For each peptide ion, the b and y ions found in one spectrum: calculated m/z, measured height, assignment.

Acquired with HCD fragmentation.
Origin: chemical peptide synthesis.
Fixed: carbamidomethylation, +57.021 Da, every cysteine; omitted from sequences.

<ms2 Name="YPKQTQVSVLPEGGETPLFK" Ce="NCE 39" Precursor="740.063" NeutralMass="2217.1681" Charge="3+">
<masses>147.113 204.136 261.123 294.181 373.695 389.218 407.265 423.229 466.745 504.318 517.277 537.777 605.366 618.325 734.408 746.383 791.430 845.452 848.451 915.486 932.484 977.494 1031.552 1074.547 1144.636</masses>
<heights>0.315 0.025 0.071 0.628 0.060 0.078 0.077 0.057 0.064 1.000 0.116 0.160 0.185 0.053 0.059 0.180 0.052 0.104 0.368 0.088 0.174 0.236 0.112 0.515 0.055</heights>
<ann>"y1" "y3(2+)" "b2" "y2" "b6(2+)" "b3" "y3" "b7(2+)" "b8(2+)" "y4" "b4" "y10(2+)" "y5" "b5" "y6" "b6" "y7" "b7" "y8" "y17(2+)" "b8" "y9" "b9" "y10" "b10"</ann>
</ms2>

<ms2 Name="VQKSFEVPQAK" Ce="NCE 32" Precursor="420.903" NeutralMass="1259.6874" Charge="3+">
<masses>147.113 218.150 222.134 228.134 271.668 295.668 346.208 360.190 409.724 443.261 517.287 542.330 581.317 590.330 671.372 719.372 818.441 905.473</masses>
<heights>0.057 0.152 0.139 0.079 0.003 0.002 0.073 0.017 0.003 1.000 0.036 0.124 0.003 0.015 0.054 0.087 0.044 0.092</heights>
<ann>"y1" "y2" "y4(2+)" "b2" "y5(2+)" "b5(2+)" "y3" "b6(2+)" "y7(2+)" "y4" "y9(2+)" "y5" "y10(2+)" "b5" "y6" "b6" "y7" "y8"</ann>
</ms2>

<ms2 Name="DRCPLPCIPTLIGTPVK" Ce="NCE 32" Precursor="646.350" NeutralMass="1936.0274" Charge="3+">
<masses>147.113 216.587 265.113 272.135 321.655 343.234 370.181 432.166 444.282 450.197 463.289 501.303 506.739 529.219 642.303 648.373 727.471 828.519 899.386 925.572 1012.470 1038.656 1198.686 1210.571 1295.739</masses>
<heights>0.086 0.019 0.045 0.017 0.053 0.209 0.089 0.149 0.060 0.189 0.310 0.190 0.041 0.017 0.606 0.035 0.182 0.154 0.452 1.000 0.267 0.036 0.015 0.013 0.045</heights>
<ann>"y1" "b3(2+)" "b4(2+)" "b2" "b5(2+)" "y3" "b6(2+)" "b3" "y4" "b7(2+)" "y9(2+)" "y5" "b8(2+)" "b4" "b5" "y12(2+)" "y7" "y8" "b7" "y9" "b8" "y10" "y11" "b10" "y12"</ann>
</ms2>

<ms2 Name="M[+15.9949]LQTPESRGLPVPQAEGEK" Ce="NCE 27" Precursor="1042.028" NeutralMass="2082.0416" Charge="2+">
<masses>147.113 333.177 389.185 462.219 490.233 533.257 661.315 758.368 797.415 847.939 911.968 954.489 959.461 968.975 1124.595 1129.567 1325.688 1367.728 1593.823 1621.837 1694.871 1750.879</masses>
<heights>0.034 0.181 0.099 0.137 0.083 0.163 0.089 1.000 0.130 0.122 0.092 0.360 0.043 0.103 0.045 0.281 0.857 0.060 0.179 0.093 0.051 0.087</heights>
<ann>"y1" "y3" "b3" "y4" "b4" "y5" "y6" "y7" "y15(2+)" "y16(2+)" "y17(2+)" "y9" "b8" "b18(2+)" "y11" "b10" "b12" "y13" "y15" "b15" "y16" "b16"</ann>
</ms2>

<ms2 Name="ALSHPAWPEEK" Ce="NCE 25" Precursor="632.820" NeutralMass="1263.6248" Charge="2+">
<masses>147.113 185.128 272.160 276.155 405.198 409.219 428.714 430.724 495.246 497.243 502.251 506.272 540.759 559.767 577.309 597.301 688.330 759.367 763.389 856.420 860.441 989.484 993.479 1080.511 1118.526</masses>
<heights>0.068 0.043 0.021 0.195 0.012 0.399 0.017 0.006 0.014 0.246 0.310 0.015 0.346 0.015 0.067 0.058 0.071 0.044 0.250 1.000 0.009 0.196 0.045 0.102 0.104</heights>
<ann>"y1" "b2" "b3" "y2" "y3" "b4" "y7(2+)" "b8(2+)" "b9(2+)" "y8(2+)" "y4" "b5" "y9(2+)" "b10(2+)" "b6" "y10(2+)" "y5" "y6" "b7" "y7" "b8" "b9" "y8" "y9" "b10"</ann>
</ms2>

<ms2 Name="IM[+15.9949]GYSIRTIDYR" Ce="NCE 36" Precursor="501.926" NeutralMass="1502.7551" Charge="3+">
<masses>175.119 261.127 318.148 338.182 412.225 453.209 468.767 512.283 566.293 593.814 622.325 667.341 695.843</masses>
<heights>0.100 0.018 0.008 1.000 0.003 0.015 0.008 0.024 0.010 0.015 0.130 0.038 0.050</heights>
<ann>"y1" "b2" "b3" "y2" "y6(2+)" "y3" "y7(2+)" "y8(2+)" "y4" "y9(2+)" "y10(2+)" "y5" "y11(2+)"</ann>
</ms2>